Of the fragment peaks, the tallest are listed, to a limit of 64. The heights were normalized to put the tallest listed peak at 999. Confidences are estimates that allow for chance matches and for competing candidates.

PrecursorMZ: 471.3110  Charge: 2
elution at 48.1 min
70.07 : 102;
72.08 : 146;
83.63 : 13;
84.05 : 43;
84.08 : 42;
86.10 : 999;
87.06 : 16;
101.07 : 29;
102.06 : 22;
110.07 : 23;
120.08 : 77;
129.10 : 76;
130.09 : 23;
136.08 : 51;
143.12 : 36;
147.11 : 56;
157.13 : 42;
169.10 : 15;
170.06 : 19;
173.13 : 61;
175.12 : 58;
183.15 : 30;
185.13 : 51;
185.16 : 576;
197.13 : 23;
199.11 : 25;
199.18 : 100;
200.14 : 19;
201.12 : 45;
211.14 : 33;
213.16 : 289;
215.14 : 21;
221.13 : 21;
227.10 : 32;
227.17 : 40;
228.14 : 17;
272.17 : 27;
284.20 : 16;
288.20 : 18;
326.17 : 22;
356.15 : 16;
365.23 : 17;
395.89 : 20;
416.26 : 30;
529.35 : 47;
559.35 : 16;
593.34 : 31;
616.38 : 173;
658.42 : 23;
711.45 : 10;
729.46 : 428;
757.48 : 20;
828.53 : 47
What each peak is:
y1	175.12
y2	288.20
y3	416.26
y4	529.35
y5	616.38
y6	729.46
y6(2+)	365.23
y7	828.53
b2	213.16
y6-H2O	711.45
a2	185.16
LS-CO internal	173.13
LS internal	201.12
imm V	72.08
imm Q-NH3	84.05
imm L/I	86.10
imm Q	101.07
Peptide: IVLSLQLR (0.99)
Elemental formula: C43H80N12O11
Calculated mass: 940.6070 Da
Error: +0.5 ppm
Matched intensity: 71%
Bonds covered: 7 of 7
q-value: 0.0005
Protein: C2 domain-containing protein (PSYICH_LOCUS788, A0A9P0G3D0)
Position in protein: 547-554
Protein's organism: Psylliodes chrysocephalus
Residues the ladder does not order: none

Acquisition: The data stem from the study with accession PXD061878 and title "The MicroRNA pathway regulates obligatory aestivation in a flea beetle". Sample source (organism): Psylliodes chrysocephalus. Protein cleavage by trypsin. Instrument: Q Exactive (fragmentation by HCD).